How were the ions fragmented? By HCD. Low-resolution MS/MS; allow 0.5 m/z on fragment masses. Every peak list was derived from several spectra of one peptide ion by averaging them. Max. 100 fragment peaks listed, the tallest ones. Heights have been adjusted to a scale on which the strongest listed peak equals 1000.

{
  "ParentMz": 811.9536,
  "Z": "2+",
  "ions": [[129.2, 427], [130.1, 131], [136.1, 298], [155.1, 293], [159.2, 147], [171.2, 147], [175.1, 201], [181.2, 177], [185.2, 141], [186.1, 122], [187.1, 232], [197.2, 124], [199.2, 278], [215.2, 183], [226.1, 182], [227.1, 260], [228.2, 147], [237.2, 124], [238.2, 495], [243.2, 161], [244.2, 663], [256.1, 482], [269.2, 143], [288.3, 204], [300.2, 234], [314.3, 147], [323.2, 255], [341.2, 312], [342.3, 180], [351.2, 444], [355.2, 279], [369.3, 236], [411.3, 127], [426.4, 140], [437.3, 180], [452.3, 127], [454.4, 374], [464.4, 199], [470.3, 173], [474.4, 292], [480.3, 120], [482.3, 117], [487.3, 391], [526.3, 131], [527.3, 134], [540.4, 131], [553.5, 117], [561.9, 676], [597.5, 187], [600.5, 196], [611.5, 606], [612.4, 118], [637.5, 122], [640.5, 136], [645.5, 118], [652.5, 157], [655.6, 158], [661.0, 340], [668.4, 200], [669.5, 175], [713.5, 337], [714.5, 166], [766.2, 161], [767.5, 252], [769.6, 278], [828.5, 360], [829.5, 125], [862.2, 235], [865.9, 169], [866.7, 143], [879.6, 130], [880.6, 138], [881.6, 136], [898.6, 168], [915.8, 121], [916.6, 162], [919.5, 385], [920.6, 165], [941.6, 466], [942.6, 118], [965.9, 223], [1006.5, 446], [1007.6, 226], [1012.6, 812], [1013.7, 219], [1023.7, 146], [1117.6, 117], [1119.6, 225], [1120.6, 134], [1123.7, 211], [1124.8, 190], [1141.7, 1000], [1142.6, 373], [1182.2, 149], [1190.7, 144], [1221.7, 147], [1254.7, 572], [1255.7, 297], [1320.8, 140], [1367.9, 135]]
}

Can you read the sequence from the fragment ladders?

The precursor at m/z 811.9536, charge 2+, has a neutral mass of 1621.893 Da.

y ions read from the C-terminal end; the starting point is water plus a proton (19.018):
y2 244.2: +225.2 = possibly K/Q + P
y4 487.3: +243.1 = possibly D + K/Q, or E + N, or G + W, or R + S
y5 600.5: +113.2 = L/I
y6 713.5: +113.0 = L/I
y7 828.5: +115.0 = D
y8 941.6: +113.1 = L/I
y9 1012.6: +71.0 = A
y10 1141.7: +129.1 = E
y11 1254.7: +113.0 = L/I
y12 1367.9: +113.2 = L/I
Delta mass, final y ion to intact peptide (MH+): 255.0 = possibly R + V

From a start of one proton (1.007), the b ions read from the N-terminal end:
b2 155.1: +154.1 = possibly G + P
b3 256.1: +101.0 = T
b4 369.3: +113.2 = L/I
b5 482.3: +113.0 = L/I
b6 611.5: +129.2 = E
b? 1023.7: +412.2 = an unassigned stretch

These steps get as far as [154.1 Da]TLLEALDLL[243.1 Da][225.2 Da], leaving the gaps open. L is written for L/I.

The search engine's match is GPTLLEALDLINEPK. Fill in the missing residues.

154.1: GP, 154.074 by calculation
243.1: NE, 243.086 by calculation
225.2: PK, 225.148 by calculation
Peptide mass: 1621.893 Da (calculated).

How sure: very strong, 99%
Marked peaks: 129.2 (y1-H2O), 155.1 (b2), 238.2 (b3-H2O), 244.2 (y2), 256.1 (b3), 351.2 (b4-H2O), 355.2 (y3-H2O), 369.3 (b4), 454.4 (a5), 464.4 (b5-H2O), 470.3 (y4-NH3), 482.3 (b5), 487.3 (y4), 600.5 (y5), 611.5 (b6), 612.4 (b6 13C), 713.5 (y6), 714.5 (y6 13C), 828.5 (y7), 829.5 (y7 13C), 941.6 (y8), 942.6 (y8 13C), 1012.6 (y9), 1013.7 (y9 13C), 1023.7 (b10), 1123.7 (y10-H2O), 1124.8 (y10-H2O 13C), 1141.7 (y10), 1142.6 (y10 13C), 1254.7 (y11), 1255.7 (y11 13C), 1367.9 (y12)